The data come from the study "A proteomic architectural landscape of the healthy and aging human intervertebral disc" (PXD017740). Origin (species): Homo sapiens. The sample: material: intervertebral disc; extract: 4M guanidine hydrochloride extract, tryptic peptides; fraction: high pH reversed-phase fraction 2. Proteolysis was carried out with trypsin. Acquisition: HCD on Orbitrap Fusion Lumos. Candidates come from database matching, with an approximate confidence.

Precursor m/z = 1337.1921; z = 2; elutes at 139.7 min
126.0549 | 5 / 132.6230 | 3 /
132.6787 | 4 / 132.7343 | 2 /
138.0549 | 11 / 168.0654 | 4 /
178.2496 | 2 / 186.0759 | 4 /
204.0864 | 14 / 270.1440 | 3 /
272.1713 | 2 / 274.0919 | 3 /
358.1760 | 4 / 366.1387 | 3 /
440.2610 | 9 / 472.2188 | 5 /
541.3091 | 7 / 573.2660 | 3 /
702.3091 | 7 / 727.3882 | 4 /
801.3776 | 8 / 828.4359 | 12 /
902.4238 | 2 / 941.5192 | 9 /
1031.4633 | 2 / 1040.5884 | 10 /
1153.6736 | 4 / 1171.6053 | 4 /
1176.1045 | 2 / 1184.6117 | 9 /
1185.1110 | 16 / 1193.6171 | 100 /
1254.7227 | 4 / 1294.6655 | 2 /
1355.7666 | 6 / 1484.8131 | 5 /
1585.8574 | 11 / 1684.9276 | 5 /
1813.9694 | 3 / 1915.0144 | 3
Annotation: b3-H2O at 270.1440; y2 at 272.1713; int. PPY at 358.1760; y4 at 440.2610; int. PPYN at 472.2188; y5 at 541.3091; int. PPYNT at 573.2660; int. PPYNTE at 702.3091; y6 at 727.3882; y7 at 828.4359; y8 at 941.5192; y9 at 1040.5884; y10 at 1153.6736; y21-H2O++ at 1184.6117; y21-NH3++ at 1185.1110; y21++ at 1193.6171; y11 at 1254.7227; y12 at 1355.7666; y13 at 1484.8131; y14 at 1585.8574; y15 at 1684.9276; y16 at 1813.9694; y17 at 1915.0144
Best candidate: SSIPPYNTEVTETTIVITWTPAPR (confidence 99%)
Molecular formula: C121H189N29O39
Intensity explained: 76%
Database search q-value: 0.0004
Protein match: Fibronectin (FN1, P02751)
Residues: 1089-1112
Taxon: Homo sapiens
Specificity: one end was not made by the enzyme